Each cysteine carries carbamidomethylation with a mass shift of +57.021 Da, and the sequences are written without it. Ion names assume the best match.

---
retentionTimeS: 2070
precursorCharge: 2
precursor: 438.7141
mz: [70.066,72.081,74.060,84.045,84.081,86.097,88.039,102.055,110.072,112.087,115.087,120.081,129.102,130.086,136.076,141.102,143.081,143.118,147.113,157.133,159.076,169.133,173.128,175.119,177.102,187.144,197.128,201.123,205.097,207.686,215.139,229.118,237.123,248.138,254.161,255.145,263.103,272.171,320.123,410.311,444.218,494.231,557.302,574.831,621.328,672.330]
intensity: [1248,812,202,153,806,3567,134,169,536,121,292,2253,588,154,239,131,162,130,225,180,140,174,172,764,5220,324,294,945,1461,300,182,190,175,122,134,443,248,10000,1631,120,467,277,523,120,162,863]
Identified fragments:
mz,ion
175.119,y1
272.171,y2
444.218,y4
557.302,y5
672.330,y6
205.097,b2
320.123,b3
254.161,y2-H2O
255.145,y2-NH3
177.102,a2
201.123,internal DI-CO
229.118,internal DI
263.103,internal FD
70.066,P immonium
86.097,L/I immonium
88.039,D immonium
112.087,R-NH3 immonium
120.081,F immonium
Call: GFDIGDPR
Match confidence: confident, 99%
Mass error: -0.1 ppm; Explained intensity: 80%; Backbone bonds with an ion: 5 of 7; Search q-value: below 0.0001; Species: Amycolatopsis mediterranei; Observed mass: 875.414 Da; Stretches of unproven order: G1-F2, G5-D6

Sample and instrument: The sample derives from Amycolatopsis mediterranei S699. Cells lysed in SDS/DTT buffer with heat-freeze cycles and bead beating, acetone/TCA precipitation, trypsin digestion (in-solution or in-gel), nanoLC C18 reversed-phase with data-dependent MS/MS on an Orbitrap. Conditions of this sample: material: cells. Protein cleavage by trypsin. Acquisition was done on Q Exactive.